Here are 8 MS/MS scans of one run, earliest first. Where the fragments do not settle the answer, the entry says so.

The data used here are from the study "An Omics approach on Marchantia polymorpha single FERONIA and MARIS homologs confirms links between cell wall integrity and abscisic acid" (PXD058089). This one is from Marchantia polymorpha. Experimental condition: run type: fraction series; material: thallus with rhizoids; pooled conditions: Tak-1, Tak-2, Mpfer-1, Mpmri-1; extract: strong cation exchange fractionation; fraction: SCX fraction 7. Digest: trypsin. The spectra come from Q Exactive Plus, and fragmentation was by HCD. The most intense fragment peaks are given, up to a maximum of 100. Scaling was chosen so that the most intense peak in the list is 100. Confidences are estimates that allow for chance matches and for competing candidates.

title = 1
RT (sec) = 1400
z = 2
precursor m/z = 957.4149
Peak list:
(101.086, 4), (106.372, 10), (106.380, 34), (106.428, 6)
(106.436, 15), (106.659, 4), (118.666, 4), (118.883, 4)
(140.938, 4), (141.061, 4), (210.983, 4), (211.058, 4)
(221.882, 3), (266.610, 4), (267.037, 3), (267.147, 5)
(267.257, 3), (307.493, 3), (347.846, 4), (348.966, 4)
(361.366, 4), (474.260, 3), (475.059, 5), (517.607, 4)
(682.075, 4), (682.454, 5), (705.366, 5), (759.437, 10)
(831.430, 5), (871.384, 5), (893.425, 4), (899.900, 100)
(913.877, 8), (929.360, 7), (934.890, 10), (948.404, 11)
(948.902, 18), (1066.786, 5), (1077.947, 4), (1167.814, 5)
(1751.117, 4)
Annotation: no assignments
Top candidate: no reliable match

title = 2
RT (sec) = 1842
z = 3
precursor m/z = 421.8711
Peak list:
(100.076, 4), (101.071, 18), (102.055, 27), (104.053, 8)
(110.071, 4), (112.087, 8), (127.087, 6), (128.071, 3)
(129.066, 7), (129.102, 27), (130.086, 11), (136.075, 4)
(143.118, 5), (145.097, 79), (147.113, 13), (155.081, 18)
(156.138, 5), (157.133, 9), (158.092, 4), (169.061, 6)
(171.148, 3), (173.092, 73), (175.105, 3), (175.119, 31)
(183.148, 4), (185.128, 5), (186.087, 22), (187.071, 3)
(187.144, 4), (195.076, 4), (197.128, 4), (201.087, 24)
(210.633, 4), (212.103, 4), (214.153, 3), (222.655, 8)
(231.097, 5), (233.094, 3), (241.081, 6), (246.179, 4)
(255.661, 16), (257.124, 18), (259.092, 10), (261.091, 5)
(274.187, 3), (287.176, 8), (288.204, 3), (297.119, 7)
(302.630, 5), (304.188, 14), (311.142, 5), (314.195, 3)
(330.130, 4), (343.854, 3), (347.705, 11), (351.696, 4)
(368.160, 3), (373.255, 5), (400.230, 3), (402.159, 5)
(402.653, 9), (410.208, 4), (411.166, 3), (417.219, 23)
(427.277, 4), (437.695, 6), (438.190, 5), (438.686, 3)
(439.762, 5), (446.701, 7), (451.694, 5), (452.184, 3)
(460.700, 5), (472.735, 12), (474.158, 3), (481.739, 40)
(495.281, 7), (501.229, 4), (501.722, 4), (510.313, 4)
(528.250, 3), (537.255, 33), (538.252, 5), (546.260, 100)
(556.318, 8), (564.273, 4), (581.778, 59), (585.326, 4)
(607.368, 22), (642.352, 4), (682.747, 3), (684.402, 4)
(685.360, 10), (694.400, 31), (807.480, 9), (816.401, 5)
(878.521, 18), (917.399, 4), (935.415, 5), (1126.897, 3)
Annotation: 175.119 [y1], 222.655 [y3^2+], 287.176 [y4^2+], 351.696 [y5^2+], 417.219 [y6^2+], 481.739 [y7^2+], 546.260 [y8^2+], 581.778 [y9^2+], 173.092 [b2], 158.092 [y1-NH3], 314.195 [y2-NH3], 427.277 [y3-NH3], 556.318 [y4-NH3], 685.360 [y5-NH3], 816.401 [y6-NH3], 472.735 [y7-H2O^2+], 537.255 [y8-H2O^2+], 155.081 [b2-H2O], 145.097 [a2], 231.097 [int EE-CO], 233.094 [int EM-CO], 241.081 [int EE-H2O], 259.092 [int EE], 261.091 [int EM], 330.130 [int AEE], 102.055 [immonium E], 104.053 [immonium M], 112.087 [immonium R-NH3]
Top candidate: TAEEMEEIRR (confident)
Likely also present: AEGQAISPHVVR [z=3] - 201.087 [b2], 274.187 [y2], 373.255 [y3], 510.313 [y4], 607.368 [y5], 694.400 [y6], 807.480 [y7], 878.521 [y8]

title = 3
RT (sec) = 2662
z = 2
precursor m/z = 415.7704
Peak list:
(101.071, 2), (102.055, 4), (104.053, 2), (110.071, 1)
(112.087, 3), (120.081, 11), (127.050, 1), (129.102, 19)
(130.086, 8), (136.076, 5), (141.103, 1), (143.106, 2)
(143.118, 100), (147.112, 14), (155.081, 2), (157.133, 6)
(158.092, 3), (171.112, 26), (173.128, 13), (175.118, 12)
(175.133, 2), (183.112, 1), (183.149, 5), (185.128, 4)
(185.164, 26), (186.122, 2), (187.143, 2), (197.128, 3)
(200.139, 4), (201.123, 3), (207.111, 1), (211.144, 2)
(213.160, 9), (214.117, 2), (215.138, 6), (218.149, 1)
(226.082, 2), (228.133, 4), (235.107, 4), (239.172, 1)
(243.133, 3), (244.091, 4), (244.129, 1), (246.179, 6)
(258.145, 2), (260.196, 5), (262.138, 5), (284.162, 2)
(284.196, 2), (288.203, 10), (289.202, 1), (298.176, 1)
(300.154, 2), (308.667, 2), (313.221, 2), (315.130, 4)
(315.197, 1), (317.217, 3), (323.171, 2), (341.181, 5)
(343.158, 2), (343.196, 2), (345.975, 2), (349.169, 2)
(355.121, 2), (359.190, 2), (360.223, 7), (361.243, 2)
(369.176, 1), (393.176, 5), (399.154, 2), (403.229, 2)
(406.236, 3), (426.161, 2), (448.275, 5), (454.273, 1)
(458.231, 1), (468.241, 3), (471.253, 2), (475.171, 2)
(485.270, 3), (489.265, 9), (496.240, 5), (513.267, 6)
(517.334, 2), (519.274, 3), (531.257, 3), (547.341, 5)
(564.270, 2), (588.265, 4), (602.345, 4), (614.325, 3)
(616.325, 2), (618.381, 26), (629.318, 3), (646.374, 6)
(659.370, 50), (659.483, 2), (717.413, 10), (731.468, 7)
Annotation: 147.112 [y1], 260.196 [y2], 361.243 [y3], 448.275 [y4], 547.341 [y5], 171.112 [b2], 284.196 [b3], 129.102 [y1-H2O], 130.086 [y1-NH3], 143.118 [a2]
Top candidate: LGLVSTIK (fairly confident)

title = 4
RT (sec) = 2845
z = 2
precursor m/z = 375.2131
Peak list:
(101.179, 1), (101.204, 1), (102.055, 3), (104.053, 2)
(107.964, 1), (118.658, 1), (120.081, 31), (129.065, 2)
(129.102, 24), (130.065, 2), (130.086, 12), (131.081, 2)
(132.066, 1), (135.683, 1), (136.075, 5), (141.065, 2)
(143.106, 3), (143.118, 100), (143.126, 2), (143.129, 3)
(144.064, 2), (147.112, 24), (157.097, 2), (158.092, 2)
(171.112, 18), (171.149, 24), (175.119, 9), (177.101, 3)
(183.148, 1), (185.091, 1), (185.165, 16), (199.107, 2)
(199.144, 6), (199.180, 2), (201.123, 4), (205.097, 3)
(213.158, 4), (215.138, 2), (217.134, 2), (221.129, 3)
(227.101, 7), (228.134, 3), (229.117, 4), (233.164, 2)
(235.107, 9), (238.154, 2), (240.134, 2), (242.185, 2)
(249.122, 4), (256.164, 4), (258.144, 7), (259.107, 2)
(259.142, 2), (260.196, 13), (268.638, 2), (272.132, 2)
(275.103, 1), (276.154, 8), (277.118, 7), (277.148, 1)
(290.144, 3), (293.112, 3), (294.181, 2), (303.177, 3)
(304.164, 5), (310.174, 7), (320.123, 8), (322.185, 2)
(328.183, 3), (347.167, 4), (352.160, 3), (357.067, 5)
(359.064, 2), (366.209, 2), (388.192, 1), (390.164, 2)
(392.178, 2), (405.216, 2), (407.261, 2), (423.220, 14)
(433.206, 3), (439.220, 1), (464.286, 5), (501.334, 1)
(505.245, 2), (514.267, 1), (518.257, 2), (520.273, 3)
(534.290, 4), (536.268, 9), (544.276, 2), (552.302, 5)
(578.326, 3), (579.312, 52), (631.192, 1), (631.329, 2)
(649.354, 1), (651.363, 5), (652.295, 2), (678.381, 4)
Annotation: 147.112 [y1], 276.154 [y2], 423.220 [y3], 579.312 [y5], 171.112 [b2], 228.134 [b3], 129.102 [y1-H2O], 130.086 [y1-NH3], 258.144 [y2-H2O], 405.216 [y3-H2O], 143.118 [a2], 366.209 [p-H2O^2+], 157.097 [int GV], 249.122 [int FE-CO], 259.107 [int FE-H2O], 277.118 [int FE], 304.164 [int GVF], 433.206 [int GVFE], 102.055 [immonium E], 120.081 [immonium F]
Top candidate: GLGVFEK (tentative)

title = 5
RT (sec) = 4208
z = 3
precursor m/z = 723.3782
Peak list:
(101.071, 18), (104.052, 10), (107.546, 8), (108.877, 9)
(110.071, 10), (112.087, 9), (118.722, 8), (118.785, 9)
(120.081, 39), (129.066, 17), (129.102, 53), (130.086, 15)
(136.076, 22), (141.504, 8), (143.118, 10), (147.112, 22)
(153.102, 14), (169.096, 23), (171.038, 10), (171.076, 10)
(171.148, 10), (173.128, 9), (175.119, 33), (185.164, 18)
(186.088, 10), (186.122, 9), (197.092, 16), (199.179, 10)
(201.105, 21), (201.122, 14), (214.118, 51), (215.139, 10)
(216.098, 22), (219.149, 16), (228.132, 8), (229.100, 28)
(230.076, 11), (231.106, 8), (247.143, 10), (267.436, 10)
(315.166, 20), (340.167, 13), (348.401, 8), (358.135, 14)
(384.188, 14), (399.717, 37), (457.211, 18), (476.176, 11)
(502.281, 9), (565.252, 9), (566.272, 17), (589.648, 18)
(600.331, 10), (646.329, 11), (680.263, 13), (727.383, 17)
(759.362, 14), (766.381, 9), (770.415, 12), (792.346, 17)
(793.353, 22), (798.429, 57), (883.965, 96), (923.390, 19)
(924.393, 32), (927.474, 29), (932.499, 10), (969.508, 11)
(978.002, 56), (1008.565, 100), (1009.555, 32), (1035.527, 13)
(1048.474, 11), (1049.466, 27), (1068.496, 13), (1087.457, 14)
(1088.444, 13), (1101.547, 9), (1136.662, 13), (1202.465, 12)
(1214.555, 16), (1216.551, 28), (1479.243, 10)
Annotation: 175.119 [y1], 798.429 [y7], 399.717 [y7^2+], 1008.565 [y9], 1136.662 [y10], 883.965 [y16^2+], 927.474 [y17^2+], 978.002 [y18^2+], 214.118 [b2], 315.166 [b3], 197.092 [b2-NH3], 384.188 [b4-H2O], 186.122 [a2], 457.211 [int PMID], 101.071 [immonium Q], 104.052 [immonium M], 112.087 [immonium R-NH3]
Top candidate: VNTSPMIDSSKPLPPQAVMR (fairly confident)

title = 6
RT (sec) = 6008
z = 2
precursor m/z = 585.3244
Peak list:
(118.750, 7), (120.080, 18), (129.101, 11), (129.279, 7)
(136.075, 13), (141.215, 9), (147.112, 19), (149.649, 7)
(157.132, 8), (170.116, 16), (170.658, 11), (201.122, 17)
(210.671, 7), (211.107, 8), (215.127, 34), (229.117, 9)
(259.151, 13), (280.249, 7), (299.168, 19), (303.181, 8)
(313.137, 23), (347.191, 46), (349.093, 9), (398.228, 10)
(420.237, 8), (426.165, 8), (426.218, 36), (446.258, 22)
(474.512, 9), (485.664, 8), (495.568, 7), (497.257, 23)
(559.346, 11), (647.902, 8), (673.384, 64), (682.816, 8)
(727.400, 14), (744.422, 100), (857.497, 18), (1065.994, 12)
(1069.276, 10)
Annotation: no assignments
Top candidate: not identified

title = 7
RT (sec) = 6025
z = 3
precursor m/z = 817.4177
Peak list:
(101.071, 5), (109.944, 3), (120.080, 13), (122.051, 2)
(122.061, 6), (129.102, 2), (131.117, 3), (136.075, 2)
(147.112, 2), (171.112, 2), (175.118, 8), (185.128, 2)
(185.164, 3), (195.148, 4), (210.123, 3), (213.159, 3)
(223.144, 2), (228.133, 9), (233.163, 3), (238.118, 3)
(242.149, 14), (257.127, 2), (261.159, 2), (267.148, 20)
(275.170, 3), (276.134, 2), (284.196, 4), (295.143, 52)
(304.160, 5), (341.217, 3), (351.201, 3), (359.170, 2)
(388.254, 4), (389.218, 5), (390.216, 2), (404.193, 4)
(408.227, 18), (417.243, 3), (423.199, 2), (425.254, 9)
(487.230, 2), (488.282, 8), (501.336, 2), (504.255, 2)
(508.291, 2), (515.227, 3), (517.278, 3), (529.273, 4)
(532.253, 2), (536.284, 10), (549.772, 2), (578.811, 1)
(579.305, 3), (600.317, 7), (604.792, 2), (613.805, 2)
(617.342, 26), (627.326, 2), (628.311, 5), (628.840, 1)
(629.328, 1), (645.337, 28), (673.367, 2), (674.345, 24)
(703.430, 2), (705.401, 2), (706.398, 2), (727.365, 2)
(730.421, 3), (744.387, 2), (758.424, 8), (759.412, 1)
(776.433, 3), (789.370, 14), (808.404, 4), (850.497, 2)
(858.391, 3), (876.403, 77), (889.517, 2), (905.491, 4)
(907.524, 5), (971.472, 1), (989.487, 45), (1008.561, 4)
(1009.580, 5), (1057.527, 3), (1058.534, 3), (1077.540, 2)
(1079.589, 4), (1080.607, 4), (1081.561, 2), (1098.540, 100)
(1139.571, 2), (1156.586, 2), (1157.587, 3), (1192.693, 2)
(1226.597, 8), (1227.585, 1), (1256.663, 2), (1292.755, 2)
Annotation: no assignments
Top candidate: no confident match
A peptide near this m/z would explain some peaks: INIFNAAQQGVVIATGFTTIIQK [z=3] - 147.112 [y1], 228.133 [b2], 275.170 [y2], 341.217 [b3], 388.254 [y3], 501.336 [y4], 673.367 [b6], 703.430 [y6], 850.497 [y7], 907.524 [y8], 1192.693 [y11]

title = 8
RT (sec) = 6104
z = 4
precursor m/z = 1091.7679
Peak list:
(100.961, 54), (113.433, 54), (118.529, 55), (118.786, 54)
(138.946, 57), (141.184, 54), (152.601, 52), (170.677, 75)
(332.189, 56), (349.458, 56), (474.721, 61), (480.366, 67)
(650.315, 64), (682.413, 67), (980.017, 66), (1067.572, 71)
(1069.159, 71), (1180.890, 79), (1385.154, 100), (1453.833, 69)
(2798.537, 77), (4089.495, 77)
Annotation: no assignments
Top candidate: none found